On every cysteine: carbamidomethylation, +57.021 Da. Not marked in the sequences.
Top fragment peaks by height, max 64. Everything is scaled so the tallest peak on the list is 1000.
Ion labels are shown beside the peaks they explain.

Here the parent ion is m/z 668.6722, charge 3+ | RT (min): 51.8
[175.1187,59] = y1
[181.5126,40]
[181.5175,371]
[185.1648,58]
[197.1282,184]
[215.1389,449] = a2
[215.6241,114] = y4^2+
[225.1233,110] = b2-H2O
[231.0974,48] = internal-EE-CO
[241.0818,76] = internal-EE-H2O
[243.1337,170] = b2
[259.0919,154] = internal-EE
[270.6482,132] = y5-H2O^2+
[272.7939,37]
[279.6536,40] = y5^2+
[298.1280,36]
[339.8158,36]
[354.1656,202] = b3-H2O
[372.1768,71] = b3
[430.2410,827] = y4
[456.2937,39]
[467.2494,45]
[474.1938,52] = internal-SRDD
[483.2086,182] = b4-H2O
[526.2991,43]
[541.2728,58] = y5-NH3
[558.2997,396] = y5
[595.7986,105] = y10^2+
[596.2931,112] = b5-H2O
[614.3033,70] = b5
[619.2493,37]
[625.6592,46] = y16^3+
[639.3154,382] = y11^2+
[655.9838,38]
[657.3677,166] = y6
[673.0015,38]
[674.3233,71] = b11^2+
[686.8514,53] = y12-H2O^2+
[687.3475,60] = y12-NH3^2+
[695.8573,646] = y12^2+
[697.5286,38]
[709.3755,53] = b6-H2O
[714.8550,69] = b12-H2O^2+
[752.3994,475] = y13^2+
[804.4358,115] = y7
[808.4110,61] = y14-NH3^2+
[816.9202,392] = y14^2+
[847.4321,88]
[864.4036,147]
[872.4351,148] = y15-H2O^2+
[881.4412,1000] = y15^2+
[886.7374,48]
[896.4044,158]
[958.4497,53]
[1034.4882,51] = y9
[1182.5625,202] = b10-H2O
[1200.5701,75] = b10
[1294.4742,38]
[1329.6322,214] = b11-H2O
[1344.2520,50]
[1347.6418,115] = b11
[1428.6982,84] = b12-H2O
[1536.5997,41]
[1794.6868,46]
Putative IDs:
1. EIEELLSRDDFVQPASR 99%
PTMs: none; Calculated monoisotopic mass: 2002.9960 Da; Error: -0.6 ppm; Intensity explained: 82%; Backbone bonds with an ion: 13 of 16; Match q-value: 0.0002; From protein: methionine--tRNA ligase (CHLRE_12g487100v5, A0A2K3D2C1); Organism: Chlamydomonas reinhardtii; Measured neutral mass: 2002.995 Da

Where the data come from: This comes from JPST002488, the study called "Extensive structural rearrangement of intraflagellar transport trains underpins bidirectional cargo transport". organism=Chlamydomonas reinhardtii. Sample details: strain: CC-4422 (dhc1b-3, mt+); genotype: dhc1b-3 temperature-sensitive dynein-2 heavy chain mutant; material: cilia; treatment: 34 °C for 10 hours, in situ DSSO cross-linking; medium: Tris-acetate-phosphate (TAP); extract: DSSO cross-linked peptides, size exclusion chromatography fraction; fraction: SEC C4. The protein sample was treated with trypsin for digestion. Instrument = Orbitrap Eclipse.